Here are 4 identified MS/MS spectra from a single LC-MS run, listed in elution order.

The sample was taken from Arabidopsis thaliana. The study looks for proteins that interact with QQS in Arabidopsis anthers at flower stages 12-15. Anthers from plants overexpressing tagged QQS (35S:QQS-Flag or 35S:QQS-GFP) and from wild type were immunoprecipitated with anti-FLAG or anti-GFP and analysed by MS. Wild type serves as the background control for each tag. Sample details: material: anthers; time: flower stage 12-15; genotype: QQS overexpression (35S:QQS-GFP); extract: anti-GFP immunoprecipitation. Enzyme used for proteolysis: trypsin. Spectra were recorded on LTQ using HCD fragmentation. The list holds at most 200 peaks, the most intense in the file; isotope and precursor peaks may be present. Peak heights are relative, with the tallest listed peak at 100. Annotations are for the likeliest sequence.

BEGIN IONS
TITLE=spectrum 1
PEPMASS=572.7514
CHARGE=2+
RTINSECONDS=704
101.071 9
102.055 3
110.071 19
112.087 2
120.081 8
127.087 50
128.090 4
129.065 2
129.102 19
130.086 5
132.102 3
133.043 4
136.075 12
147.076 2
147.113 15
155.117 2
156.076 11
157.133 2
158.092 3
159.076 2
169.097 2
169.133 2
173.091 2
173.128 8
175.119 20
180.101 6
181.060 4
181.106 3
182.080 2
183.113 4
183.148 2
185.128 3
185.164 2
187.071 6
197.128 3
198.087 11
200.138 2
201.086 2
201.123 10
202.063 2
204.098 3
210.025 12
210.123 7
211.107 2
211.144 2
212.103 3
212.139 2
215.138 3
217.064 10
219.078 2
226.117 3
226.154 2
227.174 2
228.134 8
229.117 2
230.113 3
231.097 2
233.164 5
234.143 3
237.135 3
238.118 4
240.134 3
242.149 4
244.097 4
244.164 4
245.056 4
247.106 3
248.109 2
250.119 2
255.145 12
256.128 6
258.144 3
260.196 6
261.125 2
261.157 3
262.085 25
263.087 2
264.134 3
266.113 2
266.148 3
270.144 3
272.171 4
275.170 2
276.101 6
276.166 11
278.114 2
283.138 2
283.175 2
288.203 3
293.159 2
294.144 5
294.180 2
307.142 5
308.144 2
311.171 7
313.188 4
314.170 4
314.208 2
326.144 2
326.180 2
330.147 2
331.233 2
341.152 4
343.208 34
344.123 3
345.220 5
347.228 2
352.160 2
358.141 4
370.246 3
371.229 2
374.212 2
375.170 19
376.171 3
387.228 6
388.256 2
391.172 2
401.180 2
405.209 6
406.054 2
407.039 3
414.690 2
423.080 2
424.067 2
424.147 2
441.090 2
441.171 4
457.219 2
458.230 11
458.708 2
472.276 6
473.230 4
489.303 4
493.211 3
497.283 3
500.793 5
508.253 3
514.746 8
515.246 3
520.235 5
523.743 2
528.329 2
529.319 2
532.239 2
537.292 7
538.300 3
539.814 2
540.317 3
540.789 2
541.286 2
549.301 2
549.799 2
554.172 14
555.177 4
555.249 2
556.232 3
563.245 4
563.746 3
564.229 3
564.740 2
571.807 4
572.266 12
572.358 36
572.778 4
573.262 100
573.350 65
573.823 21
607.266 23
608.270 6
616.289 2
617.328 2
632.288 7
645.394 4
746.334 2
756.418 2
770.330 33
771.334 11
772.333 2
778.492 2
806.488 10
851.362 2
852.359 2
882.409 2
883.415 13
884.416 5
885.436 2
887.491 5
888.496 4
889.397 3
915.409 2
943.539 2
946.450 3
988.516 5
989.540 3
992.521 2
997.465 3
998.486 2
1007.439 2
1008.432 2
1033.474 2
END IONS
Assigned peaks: imm(E) = 102.055; imm(R-NH3) = 112.087; imm(Y) = 136.075; y1-NH3 = 158.092; y1 = 175.119; b2-CH4SO = 198.087; b2-NH3 = 245.056; b2 = 262.085; b2 isotope = 263.087; y2 = 276.166; b3-CH4SO = 311.171; b3-NH3 = 358.141; b3 = 375.170; b3 isotope = 376.171; y3 = 405.209; y4 = 520.235; y5 = 607.266; y5 isotope = 608.270; y6 = 770.330; y6 isotope = 771.334; y6 2nd isotope = 772.333; y7 = 883.415; y7 isotope = 884.416; y8 = 997.465
Suggested sequence: M(ox)NLYSDETR
Reliability: confident
Other possibilities: nothing close
PTMs: oxidation on M1; Intensity explained: 20%; Neutral mass: 1143.488 Da

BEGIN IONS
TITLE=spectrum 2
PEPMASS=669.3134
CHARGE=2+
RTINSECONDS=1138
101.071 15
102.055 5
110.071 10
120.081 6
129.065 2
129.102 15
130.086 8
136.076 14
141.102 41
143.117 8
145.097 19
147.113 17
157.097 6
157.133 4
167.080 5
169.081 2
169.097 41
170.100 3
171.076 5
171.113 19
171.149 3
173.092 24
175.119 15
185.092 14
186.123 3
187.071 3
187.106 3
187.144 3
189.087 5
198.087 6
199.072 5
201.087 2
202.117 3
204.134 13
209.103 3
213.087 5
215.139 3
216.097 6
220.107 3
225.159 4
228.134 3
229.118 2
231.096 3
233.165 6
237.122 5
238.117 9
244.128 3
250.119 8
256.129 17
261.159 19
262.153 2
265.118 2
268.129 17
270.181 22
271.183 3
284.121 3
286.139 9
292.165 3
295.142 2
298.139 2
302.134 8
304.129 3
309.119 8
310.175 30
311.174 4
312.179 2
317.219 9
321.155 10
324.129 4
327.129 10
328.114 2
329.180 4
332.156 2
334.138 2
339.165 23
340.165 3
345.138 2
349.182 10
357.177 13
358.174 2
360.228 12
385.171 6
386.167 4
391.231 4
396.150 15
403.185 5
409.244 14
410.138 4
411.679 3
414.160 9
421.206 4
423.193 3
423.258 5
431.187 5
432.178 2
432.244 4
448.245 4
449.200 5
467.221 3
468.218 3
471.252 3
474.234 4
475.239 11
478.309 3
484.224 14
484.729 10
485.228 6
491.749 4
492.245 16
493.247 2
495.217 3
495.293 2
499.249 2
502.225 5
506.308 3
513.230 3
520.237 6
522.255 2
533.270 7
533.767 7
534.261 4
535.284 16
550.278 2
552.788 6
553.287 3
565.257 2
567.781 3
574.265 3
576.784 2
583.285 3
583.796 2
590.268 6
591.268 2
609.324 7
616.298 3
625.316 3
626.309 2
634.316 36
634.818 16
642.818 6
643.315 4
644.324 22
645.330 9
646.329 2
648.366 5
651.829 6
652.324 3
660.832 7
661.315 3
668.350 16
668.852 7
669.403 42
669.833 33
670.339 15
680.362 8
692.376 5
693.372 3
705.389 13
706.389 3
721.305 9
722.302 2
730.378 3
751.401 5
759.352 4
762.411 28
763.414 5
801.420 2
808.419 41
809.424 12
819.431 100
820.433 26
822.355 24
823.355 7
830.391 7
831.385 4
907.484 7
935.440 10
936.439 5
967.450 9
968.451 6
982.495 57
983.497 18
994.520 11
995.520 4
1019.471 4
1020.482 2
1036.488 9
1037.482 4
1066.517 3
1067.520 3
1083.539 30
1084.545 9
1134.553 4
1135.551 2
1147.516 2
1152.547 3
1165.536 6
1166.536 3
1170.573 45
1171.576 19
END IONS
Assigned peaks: imm(E) = 102.055; imm(H) = 110.071; imm(Y) = 136.076; a2 = 145.097; b2 = 173.092; y1 = 175.119; b3-H2O = 284.121; b3 = 302.134; b4-H2O = 385.171; b4 = 403.185; y6++ = 411.679; y3 = 475.239; y9-H2O++ = 574.265; y4 = 590.268; y4 isotope = 591.268; y5 = 721.305; y5 isotope = 722.302; y6 = 822.355; y6 isotope = 823.355; y7 = 935.440; y7 isotope = 936.439; y8-NH3 = 1019.471; y8-NH3 isotope = 1020.482; y8 = 1036.488; y9-H2O = 1147.516; y9 = 1165.536; y9 isotope = 1166.536
Suggested sequence: TAETLTMDYHR
Reliability: probable
Other possibilities: nothing close
PTMs: none; Intensity explained: 12%; Neutral mass: 1336.612 Da
Looks chimeric with: APSTYGGGLSVSSR (2+, m/z 669.84): b2 = 169.097; b3 = 256.129; y2 = 262.153; y3 = 349.182; b4 = 357.177; b5 = 520.237; y5 = 535.284; y6 = 648.366; y7 = 705.389; y8 = 762.411; y9 = 819.431; y10 = 982.495; y11 = 1083.539; y12 = 1170.573

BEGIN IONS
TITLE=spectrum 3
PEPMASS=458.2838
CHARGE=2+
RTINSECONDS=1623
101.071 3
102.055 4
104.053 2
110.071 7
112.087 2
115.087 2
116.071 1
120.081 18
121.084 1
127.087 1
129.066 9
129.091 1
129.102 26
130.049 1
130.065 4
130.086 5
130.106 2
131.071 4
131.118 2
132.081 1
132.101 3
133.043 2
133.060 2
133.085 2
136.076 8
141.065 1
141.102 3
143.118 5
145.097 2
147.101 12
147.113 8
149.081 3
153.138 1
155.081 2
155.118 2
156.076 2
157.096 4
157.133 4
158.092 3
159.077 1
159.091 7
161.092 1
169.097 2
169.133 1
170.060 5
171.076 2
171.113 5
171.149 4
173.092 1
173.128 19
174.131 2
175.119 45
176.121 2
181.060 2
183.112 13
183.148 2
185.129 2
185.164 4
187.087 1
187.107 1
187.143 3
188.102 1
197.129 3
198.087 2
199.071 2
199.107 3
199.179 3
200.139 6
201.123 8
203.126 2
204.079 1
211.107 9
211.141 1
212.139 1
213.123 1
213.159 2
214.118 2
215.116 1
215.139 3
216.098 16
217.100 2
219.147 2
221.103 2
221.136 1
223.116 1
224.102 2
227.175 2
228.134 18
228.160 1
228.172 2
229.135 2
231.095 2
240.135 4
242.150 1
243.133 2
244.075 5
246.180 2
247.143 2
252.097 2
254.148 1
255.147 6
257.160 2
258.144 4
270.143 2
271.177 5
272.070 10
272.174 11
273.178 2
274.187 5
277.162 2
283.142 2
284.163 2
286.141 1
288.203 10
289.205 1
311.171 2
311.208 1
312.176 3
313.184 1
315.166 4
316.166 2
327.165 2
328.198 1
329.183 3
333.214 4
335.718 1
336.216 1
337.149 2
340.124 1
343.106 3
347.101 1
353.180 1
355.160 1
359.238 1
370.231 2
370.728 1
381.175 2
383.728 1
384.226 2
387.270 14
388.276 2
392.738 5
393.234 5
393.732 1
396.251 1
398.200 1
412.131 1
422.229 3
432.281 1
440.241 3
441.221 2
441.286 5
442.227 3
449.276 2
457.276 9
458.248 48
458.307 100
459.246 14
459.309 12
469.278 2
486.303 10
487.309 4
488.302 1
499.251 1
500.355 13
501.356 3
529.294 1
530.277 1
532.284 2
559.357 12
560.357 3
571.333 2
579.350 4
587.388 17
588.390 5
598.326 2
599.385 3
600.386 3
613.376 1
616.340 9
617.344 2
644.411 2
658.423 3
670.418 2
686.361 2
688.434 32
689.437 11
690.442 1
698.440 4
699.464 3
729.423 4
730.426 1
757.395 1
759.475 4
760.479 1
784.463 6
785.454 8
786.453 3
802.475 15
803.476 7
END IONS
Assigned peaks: imm(R-NH3) = 112.087; y1-NH3 = 158.092; y1 = 175.119; y1 isotope = 176.121; a2 = 200.139; b2-NH3 = 211.107; b2 = 228.134; b2 isotope = 229.135; y2-NH3 = 257.160; y2 = 274.187; b3-H2O = 311.171; b3 = 329.183; y6-H2O++ = 335.718; y3 = 387.270; y3 isotope = 388.276; y7-H2O++ = 392.738; b4-H2O = 398.200; precursor-H2O++ = 449.276; y4 = 500.355; y4 isotope = 501.356; b5 = 529.294; y5 = 587.388; y5 isotope = 588.390; y6-H2O = 670.418; y6 = 688.434; y6 isotope = 689.437; y6 2nd isotope = 690.442; y7-H2O = 784.463; y7-NH3 = 785.454; y7-NH3 isotope = 786.453; y7 = 802.475; y7 isotope = 803.476
Suggested sequence: LNTSILVR
Reliability: confident
Other possibilities: nothing close
PTMs: none; Intensity explained: 25%; Neutral mass: 914.553 Da

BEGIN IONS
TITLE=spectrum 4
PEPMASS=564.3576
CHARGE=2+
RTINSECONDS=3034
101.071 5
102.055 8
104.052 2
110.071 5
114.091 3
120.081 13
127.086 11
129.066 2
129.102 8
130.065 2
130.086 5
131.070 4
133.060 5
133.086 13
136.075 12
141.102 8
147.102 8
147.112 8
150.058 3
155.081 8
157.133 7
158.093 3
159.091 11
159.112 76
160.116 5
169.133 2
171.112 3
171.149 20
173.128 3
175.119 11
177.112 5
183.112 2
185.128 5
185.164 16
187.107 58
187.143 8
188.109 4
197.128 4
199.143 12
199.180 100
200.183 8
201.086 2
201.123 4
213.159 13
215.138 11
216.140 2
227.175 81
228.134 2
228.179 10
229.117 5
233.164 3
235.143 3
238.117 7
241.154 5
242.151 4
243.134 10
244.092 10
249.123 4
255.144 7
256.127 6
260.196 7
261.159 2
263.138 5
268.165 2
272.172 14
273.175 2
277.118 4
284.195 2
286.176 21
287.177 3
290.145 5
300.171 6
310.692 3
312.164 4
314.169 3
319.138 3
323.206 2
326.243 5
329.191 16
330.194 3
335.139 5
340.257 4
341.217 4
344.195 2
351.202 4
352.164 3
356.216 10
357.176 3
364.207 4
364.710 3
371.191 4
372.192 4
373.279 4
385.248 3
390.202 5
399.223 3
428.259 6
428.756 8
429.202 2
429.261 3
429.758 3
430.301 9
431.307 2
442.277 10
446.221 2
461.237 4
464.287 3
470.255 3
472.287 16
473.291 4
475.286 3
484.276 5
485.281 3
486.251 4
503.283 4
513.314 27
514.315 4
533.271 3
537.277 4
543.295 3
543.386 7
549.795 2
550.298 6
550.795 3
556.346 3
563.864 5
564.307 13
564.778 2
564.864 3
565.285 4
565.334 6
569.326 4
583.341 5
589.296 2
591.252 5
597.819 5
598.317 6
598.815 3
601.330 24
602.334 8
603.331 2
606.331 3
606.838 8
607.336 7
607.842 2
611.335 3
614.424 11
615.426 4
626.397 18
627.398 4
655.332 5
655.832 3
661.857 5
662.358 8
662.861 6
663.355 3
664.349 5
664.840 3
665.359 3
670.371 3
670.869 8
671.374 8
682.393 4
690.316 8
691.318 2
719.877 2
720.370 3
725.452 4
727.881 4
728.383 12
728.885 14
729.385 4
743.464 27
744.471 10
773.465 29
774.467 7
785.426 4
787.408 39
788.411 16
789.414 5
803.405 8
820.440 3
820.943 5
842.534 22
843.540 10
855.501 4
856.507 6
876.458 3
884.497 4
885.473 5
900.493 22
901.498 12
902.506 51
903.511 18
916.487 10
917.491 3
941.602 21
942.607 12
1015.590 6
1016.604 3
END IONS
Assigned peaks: imm(E) = 102.055; y1-H2O = 129.102; y1-NH3 = 130.086; y1 = 147.112; a2 = 159.112; a2 isotope = 160.116; b2 = 187.107; b2 isotope = 188.109; int AIG = 242.151; y2 = 260.196; b3-H2O = 268.165; int IGL = 284.195; b3 = 286.176; b3 isotope = 287.177; int EAI = 314.169; int EAIG = 371.191; y3 = 373.279; b4 = 385.248; int VVEA = 399.223; y4 = 430.301; y4 isotope = 431.307; y5 = 543.386; y6 = 614.424; y6 isotope = 615.426; y7-H2O = 725.452; y7 = 743.464; y7 isotope = 744.471; y8 = 842.534; y8 isotope = 843.540; y9 = 941.602; y9 isotope = 942.607
Suggested sequence: SVVVEAIGLLK
Reliability: confident
Other possibilities: nothing close
PTMs: none; Intensity explained: 22%; Neutral mass: 1126.701 Da
Looks chimeric with: LLEFIAIGPR (2+, m/z 564.84): y1 = 175.119; b2 = 227.175; y2 = 272.172; y3 = 329.191; b3 = 356.216; y4 = 442.277; b4 = 503.283; y5 = 513.314; y6 = 626.397; y7 = 773.465; y8 = 902.506; y9 = 1015.590